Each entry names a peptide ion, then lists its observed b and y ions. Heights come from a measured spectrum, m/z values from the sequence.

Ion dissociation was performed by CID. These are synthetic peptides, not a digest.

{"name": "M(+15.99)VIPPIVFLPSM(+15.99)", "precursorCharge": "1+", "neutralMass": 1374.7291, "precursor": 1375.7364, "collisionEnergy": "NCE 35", "ions": [[463.2221,4,"y4"],[554.3007,7,"b5"],[610.2905,2,"y5"],[667.3848,22,"b6"],[766.4532,11,"b7"],[913.5215,32,"b8"],[919.4957,14,"y8"],[1016.5485,100,"y9"],[1026.6056,97,"b9"],[1129.6326,8,"y10"],[1210.6904,5,"b11"]]}

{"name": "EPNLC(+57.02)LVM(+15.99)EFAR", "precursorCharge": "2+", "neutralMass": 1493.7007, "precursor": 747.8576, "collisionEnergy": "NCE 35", "ions": [[246.1561,11,"y2"],[341.1456,1,"b3"],[393.2245,16,"y3"],[454.2296,5,"b4"],[521.2465,5,"y8(2+)"],[522.2671,31,"y4"],[577.7885,8,"y9(2+)"],[614.2603,2,"b5"],[634.8099,12,"y10(2+)"],[669.3025,100,"y5"],[683.3363,5,"y11(2+)"],[727.3444,2,"b6"],[768.3709,78,"y6"],[826.4128,3,"b7"],[881.4550,73,"y7"],[973.4482,2,"b8"],[1041.4856,100,"y8"],[1102.4907,1,"b9"],[1154.5697,7,"y9"],[1249.5592,2,"b10"],[1268.6125,2,"y10"],[1320.5963,2,"b11"]]}

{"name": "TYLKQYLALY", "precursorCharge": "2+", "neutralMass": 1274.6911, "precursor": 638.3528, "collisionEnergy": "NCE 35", "ions": [[182.0812,2,"y1"],[265.1183,7,"b2"],[295.1652,14,"y2"],[366.2024,5,"y3"],[378.2024,4,"b3"],[455.7553,3,"b7(2+)"],[479.2864,4,"y4"],[491.2738,38,"b8(2+)"],[506.2973,4,"b4"],[547.8159,100,"b9(2+)"],[587.8290,1,"y9(2+)"],[770.4083,2,"y6"],[797.4192,8,"b6"],[898.5033,8,"y7"],[910.5033,24,"b7"],[981.5404,72,"b8"],[1011.5873,15,"y8"],[1094.6245,17,"b9"]]}